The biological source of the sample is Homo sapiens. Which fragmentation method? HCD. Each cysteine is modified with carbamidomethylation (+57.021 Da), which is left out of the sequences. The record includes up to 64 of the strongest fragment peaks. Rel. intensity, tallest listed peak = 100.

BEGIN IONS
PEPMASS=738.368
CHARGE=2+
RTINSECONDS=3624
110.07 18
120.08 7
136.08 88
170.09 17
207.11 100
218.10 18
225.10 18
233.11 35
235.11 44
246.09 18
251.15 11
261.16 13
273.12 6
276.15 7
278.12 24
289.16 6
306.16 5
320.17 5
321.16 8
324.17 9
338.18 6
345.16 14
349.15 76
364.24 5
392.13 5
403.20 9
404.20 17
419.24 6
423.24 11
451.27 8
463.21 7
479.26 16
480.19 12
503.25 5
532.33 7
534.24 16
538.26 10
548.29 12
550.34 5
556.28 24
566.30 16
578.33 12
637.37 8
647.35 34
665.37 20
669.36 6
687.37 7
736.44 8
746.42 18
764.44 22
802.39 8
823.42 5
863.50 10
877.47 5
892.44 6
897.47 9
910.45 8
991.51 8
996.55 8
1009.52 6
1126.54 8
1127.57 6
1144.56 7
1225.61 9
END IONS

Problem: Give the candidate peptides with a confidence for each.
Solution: AYNMVDIIHSVVD
ID confidence: 99%

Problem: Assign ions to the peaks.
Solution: 110.07 = imm(H) | 136.08 = imm(Y) | 207.11 = a2 | 218.10 = int NM-CO | 225.10 = int HS | 233.11 = y2 | 235.11 = b2 | 246.09 = int NM | 251.15 = int IH | 278.12 = int YN | 306.16 = int HSV-H2O | 320.17 = int IHS-H2O | 321.16 = a3 | 324.17 = int HSV | 338.18 = int IHS | 345.16 = int NMV | 349.15 = b3 | 364.24 = int IIH | 423.24 = int HSVV | 451.27 = int IIHS | 479.26 = int DIIH | 480.19 = b4 | 538.26 = y5-H2O | 556.28 = y5 | 669.36 = y6 | 764.44 = y7-H2O | 897.47 = y8 | 996.55 = y9 | 1126.54 = b10-H2O | 1127.57 = y10 | 1144.56 = b10 | 1225.61 = b11-H2O

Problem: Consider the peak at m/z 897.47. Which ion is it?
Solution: The peak at m/z 897.47 is assigned to y8, which represents the last 8 residues (DIIHSVVD), charge 1+.

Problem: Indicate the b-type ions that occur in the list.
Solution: b2, b3, b4 and b10.